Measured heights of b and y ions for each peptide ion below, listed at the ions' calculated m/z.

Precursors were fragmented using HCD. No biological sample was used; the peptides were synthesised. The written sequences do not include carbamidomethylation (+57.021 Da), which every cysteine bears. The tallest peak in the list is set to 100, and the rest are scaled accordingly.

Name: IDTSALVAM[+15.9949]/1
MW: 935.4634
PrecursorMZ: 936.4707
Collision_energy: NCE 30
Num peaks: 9
166.053 25 y1
229.118 7 b2
237.090 44 y2
330.166 9 b3
336.159 18 y3
449.243 11 y4
488.235 100 b5
601.319 30 b6
700.388 10 b7

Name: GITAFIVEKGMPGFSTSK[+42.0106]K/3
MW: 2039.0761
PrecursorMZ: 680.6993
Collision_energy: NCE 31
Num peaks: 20
147.113 26 y1
171.113 22 b2
272.160 19 b3
317.218 8 y2
343.198 8 b4
404.250 6 y3
447.240 51 y8²⁺
592.330 19 y5
605.318 19 y11²⁺
669.840 8 y12²⁺
719.374 23 y13²⁺
739.398 6 y6
775.916 25 y14²⁺
796.420 15 y7
849.450 21 y15²⁺
893.473 100 y8
935.493 23 y17²⁺
1016.578 15 b10
1081.535 21 y10
1209.630 7 y11

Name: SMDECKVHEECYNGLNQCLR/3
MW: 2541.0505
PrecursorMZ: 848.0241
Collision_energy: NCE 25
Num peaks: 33
175.119 18 y1
219.080 18 b2
334.107 26 b3
448.234 16 y3
487.745 14 y8²⁺
494.205 23 b8²⁺
558.726 47 b9²⁺
576.292 23 y4
623.247 52 b10²⁺
690.335 84 y5
703.263 51 b11²⁺
784.794 46 b12²⁺
803.419 18 y6
841.816 72 b13²⁺
846.865 25 y13²⁺
850.343 29 b7
860.441 91 y7
870.327 20 b14²⁺
896.399 21 y14²⁺
926.869 40 b15²⁺
960.446 25 y15²⁺
974.484 65 y8
983.890 14 b16²⁺
987.402 16 b8
1040.462 25 y16²⁺
1047.919 14 b17²⁺
1104.983 30 y17²⁺
1116.445 12 b9
1137.547 30 y9
1162.496 100 y18²⁺
1297.578 24 y10
1426.620 17 y11
1791.790 9 y14

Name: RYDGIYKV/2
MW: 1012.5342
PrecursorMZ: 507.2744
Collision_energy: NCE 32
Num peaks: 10
118.086 5 y1
246.181 28 y2
320.172 1 b2
409.245 5 y3
435.199 21 b3
492.220 22 b4
579.350 2 y5
605.304 81 b5
768.367 100 b6
896.462 10 b7

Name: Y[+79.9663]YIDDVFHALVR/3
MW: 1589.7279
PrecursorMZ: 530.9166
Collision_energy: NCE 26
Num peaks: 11
175.119 4 y1
371.722 7 y6²⁺
407.100 21 b2
421.256 7 y7²⁺
458.309 4 y4
478.769 14 y8²⁺
536.283 74 y9²⁺
592.825 100 y10²⁺
595.367 8 y5
674.356 21 y11²⁺
742.436 16 y6

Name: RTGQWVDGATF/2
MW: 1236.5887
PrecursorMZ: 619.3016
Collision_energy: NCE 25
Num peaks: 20
166.086 41 y1
258.156 2 b2
267.134 83 y2
315.161 2 b5²⁺
338.171 2 y3
364.696 3 b6²⁺
395.193 1 y4
443.236 11 b4
450.720 11 b8²⁺
486.238 23 b9²⁺
510.219 5 y5
536.762 39 b10²⁺
609.288 3 y6
629.315 17 b5
728.384 40 b6
795.367 2 y7
843.411 25 b7
900.432 19 b8
971.469 100 b9
1072.517 32 b10

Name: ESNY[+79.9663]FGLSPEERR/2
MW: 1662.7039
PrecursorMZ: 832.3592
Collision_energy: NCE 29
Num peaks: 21
175.119 45 y1
331.220 47 y2
387.199 8 y6²⁺
443.741 10 y7²⁺
460.263 36 y3
472.251 57 y8²⁺
545.786 88 y9²⁺
574.154 18 b4
667.300 25 y10²⁺
686.358 94 y5
724.322 26 y11²⁺
767.838 69 y12²⁺
773.390 100 y6
778.244 7 b6
886.474 15 y7
891.328 24 b7
943.496 28 y8
978.360 16 b8
1090.564 8 y9
1333.594 7 y10
1489.599 25 b12

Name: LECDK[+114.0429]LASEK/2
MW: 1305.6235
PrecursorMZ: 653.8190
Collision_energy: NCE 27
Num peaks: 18
147.113 15 y1
243.134 45 b2
276.155 8 y2
363.187 39 y3
403.165 8 b3
434.225 33 y4
518.192 12 b4
532.756 82 y8²⁺
547.309 21 y5
597.277 39 y9²⁺
760.329 8 b5
789.446 16 y6
873.413 9 b6
904.473 31 y7
944.451 22 b7
1064.504 100 y8
1160.525 7 b9
1193.547 19 y9

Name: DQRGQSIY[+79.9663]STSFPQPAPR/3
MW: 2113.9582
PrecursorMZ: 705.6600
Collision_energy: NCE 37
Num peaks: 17
175.119 16 y1
272.172 11 y2
333.190 7 y6²⁺
400.194 6 b3
440.262 61 y4
514.714 5 b8²⁺
568.320 7 y5
585.274 10 b5
665.373 100 y6
672.306 14 b6
785.390 28 b7
812.441 18 y7
899.473 19 y8
1000.521 6 y9
1028.420 9 b8
1087.553 9 y10
1303.531 4 b11

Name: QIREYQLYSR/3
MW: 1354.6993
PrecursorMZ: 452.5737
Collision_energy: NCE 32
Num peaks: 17
175.119 21 y1
213.111 2 y3²⁺
242.150 1 b2
262.151 32 y2
269.653 1 y4²⁺
345.682 4 b5²⁺
398.251 2 b3
409.711 1 b6²⁺
425.214 100 y3
527.294 6 b4
538.298 74 y4
557.786 21 y8²⁺
614.328 12 y9²⁺
666.357 10 y5
690.357 30 b5
818.416 11 b6
829.420 2 y6

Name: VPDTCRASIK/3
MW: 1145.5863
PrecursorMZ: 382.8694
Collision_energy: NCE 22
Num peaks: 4
147.113 2 y1
418.226 6 y7²⁺
475.740 15 y8²⁺
524.266 100 y9²⁺

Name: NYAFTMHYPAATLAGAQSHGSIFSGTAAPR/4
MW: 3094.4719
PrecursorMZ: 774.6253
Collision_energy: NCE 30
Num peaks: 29
272.172 12 y2
278.114 44 b2
343.209 5 y3
349.151 32 b3
414.246 6 y4
515.294 5 y5
572.315 20 y6
600.810 12 y12²⁺
644.326 12 y13²⁺
659.347 20 y7
684.806 7 b12²⁺
743.873 15 y15²⁺
744.378 6 y23³⁺
772.384 70 y16²⁺
806.416 29 y8
807.903 100 y17²⁺
864.445 30 y18²⁺
914.969 13 y19²⁺
916.450 16 y27³⁺
940.129 39 y28³⁺
950.487 11 y20²⁺
1006.532 7 y10
1028.429 16 b8
1034.532 67 y22²⁺
1063.553 42 y11
1116.064 14 y23²⁺
1184.593 5 y24²⁺
1200.612 13 y12
1287.644 6 y13

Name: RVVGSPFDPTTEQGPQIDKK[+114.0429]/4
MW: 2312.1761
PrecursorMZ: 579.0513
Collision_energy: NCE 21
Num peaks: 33
256.177 1 b2
261.156 1 y1
298.679 9 b6²⁺
355.245 3 b3
372.214 3 b7²⁺
389.251 1 y2
412.267 1 b4
421.740 4 y6²⁺
429.727 11 b8²⁺
450.251 3 y7²⁺
478.253 2 b9²⁺
485.919 27 y12³⁺
499.299 29 b5
504.278 4 y3
514.280 2 y8²⁺
524.262 8 y13³⁺
528.777 2 b10²⁺
573.285 3 y14³⁺
578.801 55 y9²⁺
579.301 100 b11²⁺
605.635 7 y15³⁺
617.362 4 y4
629.325 6 y10²⁺
679.849 5 y11²⁺
728.376 61 y12²⁺
736.362 2 b14²⁺
743.420 8 b7
745.420 1 y5
785.889 25 y13²⁺
842.473 2 y6
858.447 23 b8
899.495 2 y7
907.950 2 y15²⁺

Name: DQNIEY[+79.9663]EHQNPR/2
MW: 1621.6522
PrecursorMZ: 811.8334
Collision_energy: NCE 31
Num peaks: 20
175.119 4 y1
244.093 79 b2
272.172 49 y2
358.136 72 b3
386.215 29 y3
471.220 13 b4
512.206 13 y7²⁺
514.273 28 y4
576.727 5 y8²⁺
633.269 26 y9²⁺
651.332 43 y5
690.291 38 y10²⁺
754.320 4 y11²⁺
780.375 33 y6
1023.404 55 y7
1109.394 6 b8
1152.447 100 y8
1265.531 25 y9
1351.495 12 b10
1379.574 16 y10